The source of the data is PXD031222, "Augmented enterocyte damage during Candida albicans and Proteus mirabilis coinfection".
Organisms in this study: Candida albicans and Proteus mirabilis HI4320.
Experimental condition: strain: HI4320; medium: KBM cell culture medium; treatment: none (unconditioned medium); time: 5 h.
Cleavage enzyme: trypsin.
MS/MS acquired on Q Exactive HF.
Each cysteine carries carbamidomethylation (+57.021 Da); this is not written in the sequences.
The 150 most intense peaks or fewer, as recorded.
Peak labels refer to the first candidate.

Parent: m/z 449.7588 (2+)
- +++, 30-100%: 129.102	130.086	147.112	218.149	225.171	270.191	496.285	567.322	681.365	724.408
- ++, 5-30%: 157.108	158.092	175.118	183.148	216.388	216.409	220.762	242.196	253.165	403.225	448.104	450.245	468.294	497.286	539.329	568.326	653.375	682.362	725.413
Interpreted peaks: 129.102 is y_1-H2O, 130.086 is y_1-NH3, 147.112 is y_1, 218.149 is y_2, 242.196 is a_2, 253.165 is b_2-NH3, 270.191 is b_2, 403.225 is y_4, 468.294 is a_4, 496.285 is b_4, 497.286 is b_4 13C, 539.329 is a_5, 567.322 is b_5, 568.326 is b_5 13C, 653.375 is a_6, 681.365 is b_6, 682.362 is b_6 13C
Interpretation: RIPEANAK 0.99
Elemental formula: C38H67N13O12
Mass error: -0.2 ppm
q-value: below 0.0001
Protein's organism: Proteus mirabilis
Stretches of unproven order: R1-I2, P3-E4